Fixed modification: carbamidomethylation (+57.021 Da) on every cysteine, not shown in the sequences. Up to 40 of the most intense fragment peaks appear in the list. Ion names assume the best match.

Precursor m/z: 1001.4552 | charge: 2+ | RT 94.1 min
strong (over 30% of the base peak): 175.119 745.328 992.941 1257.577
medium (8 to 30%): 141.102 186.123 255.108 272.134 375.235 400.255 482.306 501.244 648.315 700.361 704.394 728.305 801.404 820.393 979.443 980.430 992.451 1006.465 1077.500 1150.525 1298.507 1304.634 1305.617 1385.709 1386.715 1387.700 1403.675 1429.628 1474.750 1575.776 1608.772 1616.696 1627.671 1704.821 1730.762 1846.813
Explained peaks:
992.941,precursor-NH3(2+)
745.328,b7
1257.577,y10
175.119,y1
992.451,precursor-H2O(2+)
272.134,b2
375.235,y3
1730.762,y15
1627.671,b14
1298.507,b11
1077.500,y9-NH3
704.394,y6
1429.628,y12
728.305,b7-NH3
255.108,b2-NH3
Interpretation: RDAMVGN(+0.98)YTCEVTELSR
Assignment confidence: highly likely
PTMs: deamidation on N7
Monoisotopic mass: 2000.8932 Da
Protein match: Leukocyte surface antigen CD47 (Cd47, Q61735)
Location: 103-119
Neutral mass: 2000.896 Da
Order not fixed by the main ion series: R1-D2, A3-V5, G6-N7, Y8-E11, V12-E14, L15-S16

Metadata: Sampled organism(s): Mus musculus. Digestion enzyme: trypsin. Fragment spectra were generated by HCD and measured on Q Exactive Plus.